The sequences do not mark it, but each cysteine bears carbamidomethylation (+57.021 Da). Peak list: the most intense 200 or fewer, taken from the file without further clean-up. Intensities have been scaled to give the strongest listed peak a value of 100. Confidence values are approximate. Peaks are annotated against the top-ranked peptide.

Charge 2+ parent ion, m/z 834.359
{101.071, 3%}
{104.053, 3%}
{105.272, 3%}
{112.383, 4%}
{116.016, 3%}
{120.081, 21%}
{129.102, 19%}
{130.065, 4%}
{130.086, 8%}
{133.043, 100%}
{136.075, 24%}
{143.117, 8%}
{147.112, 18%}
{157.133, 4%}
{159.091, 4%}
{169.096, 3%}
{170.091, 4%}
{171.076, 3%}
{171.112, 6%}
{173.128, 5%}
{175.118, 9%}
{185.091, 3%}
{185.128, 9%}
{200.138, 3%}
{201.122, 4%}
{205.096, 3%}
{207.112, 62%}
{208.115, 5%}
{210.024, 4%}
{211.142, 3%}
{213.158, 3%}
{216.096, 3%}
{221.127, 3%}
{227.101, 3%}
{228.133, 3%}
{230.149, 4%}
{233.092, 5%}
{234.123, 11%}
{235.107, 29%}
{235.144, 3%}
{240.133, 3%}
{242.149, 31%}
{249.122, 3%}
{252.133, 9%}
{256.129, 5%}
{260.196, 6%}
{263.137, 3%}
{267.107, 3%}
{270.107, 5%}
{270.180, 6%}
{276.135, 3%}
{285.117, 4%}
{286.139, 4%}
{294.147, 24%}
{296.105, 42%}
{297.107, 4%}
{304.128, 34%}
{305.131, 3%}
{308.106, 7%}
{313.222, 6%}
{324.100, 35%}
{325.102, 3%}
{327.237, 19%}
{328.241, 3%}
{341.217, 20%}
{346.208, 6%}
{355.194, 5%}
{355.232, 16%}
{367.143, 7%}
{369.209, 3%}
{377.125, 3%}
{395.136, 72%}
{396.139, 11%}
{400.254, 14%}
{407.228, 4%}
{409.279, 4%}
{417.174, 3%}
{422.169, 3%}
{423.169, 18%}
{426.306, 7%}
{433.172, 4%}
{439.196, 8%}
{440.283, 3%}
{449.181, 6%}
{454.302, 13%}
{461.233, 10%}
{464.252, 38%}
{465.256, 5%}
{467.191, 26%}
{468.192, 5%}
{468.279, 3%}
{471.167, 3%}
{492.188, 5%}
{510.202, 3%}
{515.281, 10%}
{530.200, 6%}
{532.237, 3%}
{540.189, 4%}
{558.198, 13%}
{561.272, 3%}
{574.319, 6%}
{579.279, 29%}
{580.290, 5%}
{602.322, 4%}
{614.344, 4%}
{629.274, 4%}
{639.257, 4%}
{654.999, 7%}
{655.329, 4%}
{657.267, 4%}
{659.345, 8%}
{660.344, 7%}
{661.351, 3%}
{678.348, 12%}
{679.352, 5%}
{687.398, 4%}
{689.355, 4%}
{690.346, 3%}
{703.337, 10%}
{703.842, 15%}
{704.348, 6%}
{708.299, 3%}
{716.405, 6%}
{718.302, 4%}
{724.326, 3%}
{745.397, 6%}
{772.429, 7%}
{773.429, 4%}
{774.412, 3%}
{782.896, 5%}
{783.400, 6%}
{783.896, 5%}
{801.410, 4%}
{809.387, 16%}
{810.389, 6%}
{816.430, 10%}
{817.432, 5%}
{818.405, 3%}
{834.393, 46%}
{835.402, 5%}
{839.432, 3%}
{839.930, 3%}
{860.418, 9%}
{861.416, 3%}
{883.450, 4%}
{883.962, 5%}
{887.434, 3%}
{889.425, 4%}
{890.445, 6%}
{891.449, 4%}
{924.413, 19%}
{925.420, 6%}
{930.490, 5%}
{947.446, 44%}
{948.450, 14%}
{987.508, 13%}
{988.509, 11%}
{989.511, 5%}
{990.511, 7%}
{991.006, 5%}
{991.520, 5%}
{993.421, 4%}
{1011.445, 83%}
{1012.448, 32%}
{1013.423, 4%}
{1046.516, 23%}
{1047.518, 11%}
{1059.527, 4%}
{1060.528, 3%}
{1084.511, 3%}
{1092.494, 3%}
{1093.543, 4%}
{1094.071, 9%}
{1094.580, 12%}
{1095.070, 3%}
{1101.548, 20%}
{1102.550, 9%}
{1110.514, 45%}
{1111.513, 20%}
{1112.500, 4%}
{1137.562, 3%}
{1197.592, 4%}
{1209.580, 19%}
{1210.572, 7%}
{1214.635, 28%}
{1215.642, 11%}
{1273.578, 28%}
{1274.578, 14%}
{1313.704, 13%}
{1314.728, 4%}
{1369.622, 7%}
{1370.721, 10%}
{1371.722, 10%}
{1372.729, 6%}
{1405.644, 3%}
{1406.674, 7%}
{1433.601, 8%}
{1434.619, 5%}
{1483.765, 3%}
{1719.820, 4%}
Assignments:
y1: 147.112
y2: 294.147
y3: 407.228
y4: 464.252
y5: 579.279
y6: 678.348
y7: 809.387
y8: 924.413
y9: 1011.445
y10: 1110.514
y11: 1273.578
y12: 1433.601
b2: 235.107
b3: 395.136
b4: 558.198
b5: 657.267
y1-H2O: 129.102
y1-NH3: 130.086
y2-CH4SO: 230.149
y2-H2O: 276.135
y4-CH4SO: 400.254
y5-CH4SO: 515.281
y5-H2O: 561.272
y8-CH4SO: 860.418
y9-CH4SO: 947.446
y10-CH4SO: 1046.516
y10-H2O: 1092.494
y11-CH4SO: 1209.580
y12-H2O++: 708.299
b3-H2O: 377.125
b4-H2O: 540.189
b5-H2O: 639.257
a2: 207.112
a3: 367.143
a5: 629.274
internal DGL: 286.139
internal CYV: 423.169
internal VSDM: 433.172
internal FCY: 471.167
internal CYVS: 510.202
imm. M: 104.053
imm. F: 120.081
imm. C(cam): 133.043
imm. Y: 136.075
a2 iso1: 208.115
b3 iso1: 396.139
y4 iso1: 465.256
y6 iso1: 679.352
y7 iso1: 810.389
y8-CH4SO iso1: 861.416
y8 iso1: 925.420
y9-CH4SO iso1: 948.450
y9 iso1: 1012.448
y10-CH4SO iso1: 1047.518
y10 iso1: 1111.513
y11 iso1: 1274.578
Leading candidate: SFCYVSDMVDGLM[Oxidation]K
Posterior probability: 0.99
Modified residues: oxidation on M13
Cleavages seen: 12 of 13
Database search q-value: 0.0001
Source protein: UDP-glucuronate decarboxylase (AXG93_812s1140, A0A176VXS0)
Location: 243-256
Neutral mass: 1666.703 Da
Order taken from the database: S1-F2
Apparently also in the isolation window: IAGLVLNGNELLDAQK/2 at m/z 834.47, with b2 185.128, b3 242.149, y3 346.208, b4 355.232, b5 454.302, y4 461.233, y5 574.319, y6 687.398, y8 930.490, y9 987.508, y10 1101.548, y11 1214.635, y12 1313.704

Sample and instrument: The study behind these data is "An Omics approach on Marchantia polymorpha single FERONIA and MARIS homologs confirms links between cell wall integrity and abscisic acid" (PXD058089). Material from Marchantia polymorpha was analysed. Recorded for this sample: run type: fraction series; material: thallus with rhizoids; pooled conditions: Tak-1, Tak-2, Mpfer-1, Mpmri-1; extract: strong cation exchange fractionation; fraction: SCX fraction 7. The proteins were cleaved with trypsin. Instrument = Q Exactive Plus; fragmentation = HCD.